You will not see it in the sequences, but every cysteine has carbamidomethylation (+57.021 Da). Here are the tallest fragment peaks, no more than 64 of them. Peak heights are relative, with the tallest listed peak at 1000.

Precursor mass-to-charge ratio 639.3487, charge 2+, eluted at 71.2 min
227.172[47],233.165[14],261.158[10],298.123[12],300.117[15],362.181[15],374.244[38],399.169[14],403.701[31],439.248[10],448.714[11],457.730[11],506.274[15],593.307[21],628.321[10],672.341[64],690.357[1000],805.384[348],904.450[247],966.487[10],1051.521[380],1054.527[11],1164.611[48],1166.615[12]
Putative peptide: ILFVDPSMTVR
Est. probability: 95%
Lower-ranked matches: none in contention
PTMs: none
Chemical formula: C58H96N14O16S
Calculated monoisotopic mass: 1276.6849 Da
Precursor mass error: -1.6 ppm
Backbone bonds with an ion: 7 of 10
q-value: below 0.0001
Neutral mass: 1276.683 Da
Order not fixed by the main ion series: M8-R11
Marked peaks: b2 227.17, internal LF-CO 233.17, internal LF 261.16, internal DPS 300.12, b3 374.24, y4 506.27, y5 593.31, y6-H2O 672.34, y6 690.36, y7 805.38, y8 904.45, y9 1051.52, y10 1164.61

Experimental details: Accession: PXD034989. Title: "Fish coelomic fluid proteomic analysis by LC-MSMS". Digestion enzyme: trypsin. Acquisition instrument: timsTOF Pro.